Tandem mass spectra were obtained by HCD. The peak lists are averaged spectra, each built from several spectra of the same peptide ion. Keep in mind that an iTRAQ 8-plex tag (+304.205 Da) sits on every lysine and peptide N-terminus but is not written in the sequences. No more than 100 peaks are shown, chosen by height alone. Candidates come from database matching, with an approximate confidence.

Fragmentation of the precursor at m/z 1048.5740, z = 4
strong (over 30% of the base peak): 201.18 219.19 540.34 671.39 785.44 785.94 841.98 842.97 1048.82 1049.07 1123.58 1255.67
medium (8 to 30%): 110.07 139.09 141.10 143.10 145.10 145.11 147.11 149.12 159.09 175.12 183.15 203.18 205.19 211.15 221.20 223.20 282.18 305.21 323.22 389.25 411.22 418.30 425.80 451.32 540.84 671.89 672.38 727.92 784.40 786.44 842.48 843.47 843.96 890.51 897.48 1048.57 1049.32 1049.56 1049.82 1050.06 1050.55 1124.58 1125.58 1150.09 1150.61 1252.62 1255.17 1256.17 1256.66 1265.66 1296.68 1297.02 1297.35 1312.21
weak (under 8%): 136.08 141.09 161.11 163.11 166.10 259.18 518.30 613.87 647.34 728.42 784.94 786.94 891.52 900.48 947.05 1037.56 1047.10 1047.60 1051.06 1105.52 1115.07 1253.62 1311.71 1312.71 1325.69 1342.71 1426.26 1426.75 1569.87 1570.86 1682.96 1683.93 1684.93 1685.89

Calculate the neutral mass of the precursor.
In daltons, 4190.267, from (m/z − 1.00728) × 4.

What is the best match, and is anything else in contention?
LKNDFDLDLPIAEWLDKEPELHEETLR
Match probability: 99%

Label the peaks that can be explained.
175.12 → y1 +R
389.25 → y3 +TL
518.30 → y4 +E
647.34 → y5 +E
784.40 → y6 +H
897.48 → y7 +L
1123.58 → y9 +PE
1252.62 → y10 +E
1684.93 → y11 +K
842.97 → y11++
900.48 → y12++ +D
1150.09 → y16++
1255.17 → y18++ +PI
1311.71 → y19++ +L
418.30 → b1 +L
425.80 → b2++ +K
540.34 → b4++ +ND
613.87 → b5++ +F
671.39 → b6++ +D
727.92 → b7++ +L
1569.87 → b8 +D
785.44 → b8++
1682.96 → b9 +L
841.98 → b9++
890.51 → b10++ +P
947.05 → b11++ +I
1048.57 → parent++++
183.15 → internal LP-CO
211.15 → internal LP
282.18 → internal PIA
411.22 → internal PIAE
110.07 → imm. H
159.09 → imm. W
305.21 → cleaved tag
540.84 → b4++ M+1
671.89 → b6++ M+1
672.38 → b6++ M+2
728.42 → b7++ M+1
785.94 → b8++ M+1
786.44 → b8++ M+2
786.94 → b8++ M+3
842.48 → b9++ M+1
843.47 → y11++ M+1
843.96 → y11++ M+2
1048.82 → parent++++ M+1
1049.07 → parent++++ M+2
1049.32 → parent++++ M+3
1124.58 → y9 M+1
1125.58 → y9 M+2
1150.61 → y16++ M+1
1253.62 → y10 M+1
1255.67 → y18++ M+1
1256.17 → y18++ M+2
1256.66 → y18++ M+3
1312.21 → y19++ M+1
1312.71 → y19++ M+2
1570.86 → b8 M+1

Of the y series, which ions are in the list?
y1, y3, y4, y5, y6, y7, y9, y10, y11, y12, y16, y18 and y19.

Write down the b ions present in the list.
b1, b2, b4, b5, b6, b7, b8, b9, b10 and b11.

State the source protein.
Protein translocase subunit SecA (secA, P10408), residues 710 to 736.

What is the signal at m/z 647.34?
The peak at m/z 647.34 is the ion y5, which here means the last 5 residues (EETLR), charge 1+.